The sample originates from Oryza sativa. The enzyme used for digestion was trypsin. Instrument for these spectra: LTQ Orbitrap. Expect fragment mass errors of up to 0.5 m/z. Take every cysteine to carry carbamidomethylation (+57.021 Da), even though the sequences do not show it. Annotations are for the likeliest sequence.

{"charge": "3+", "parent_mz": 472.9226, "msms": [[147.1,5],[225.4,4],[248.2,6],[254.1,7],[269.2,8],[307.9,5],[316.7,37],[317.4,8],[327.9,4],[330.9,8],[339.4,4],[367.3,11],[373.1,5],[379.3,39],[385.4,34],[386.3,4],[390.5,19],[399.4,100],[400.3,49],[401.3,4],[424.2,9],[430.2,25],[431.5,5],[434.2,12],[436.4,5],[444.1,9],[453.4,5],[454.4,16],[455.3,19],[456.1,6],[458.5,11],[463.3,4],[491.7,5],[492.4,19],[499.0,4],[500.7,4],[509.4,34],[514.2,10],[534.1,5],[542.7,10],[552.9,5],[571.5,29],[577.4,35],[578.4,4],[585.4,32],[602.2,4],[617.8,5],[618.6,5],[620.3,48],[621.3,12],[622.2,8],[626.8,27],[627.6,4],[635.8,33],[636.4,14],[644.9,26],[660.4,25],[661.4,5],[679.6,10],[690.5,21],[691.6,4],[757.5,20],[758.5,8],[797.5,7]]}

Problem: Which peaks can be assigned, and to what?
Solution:
mz,ion
147.1,y1+
248.2,y2+
330.9,b5++
379.3,y5++
399.4,b6++
434.2,y3+
492.4,b7++
509.4,y7++
585.4,b8++
602.2,y4-H2O+
620.3,y4+
621.3,y4+ iso1
626.8,b9-H2O++
635.8,b9++
660.4,b5+
661.4,b5+ iso1
757.5,y5+
758.5,y5+ iso1
797.5,b6+

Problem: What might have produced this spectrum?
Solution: RKDFLHWWTK (0.99)

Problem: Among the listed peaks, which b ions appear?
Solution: b5, b6, b7, b8 and b9.

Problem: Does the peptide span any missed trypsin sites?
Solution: It contains 2, located after R1 and K2.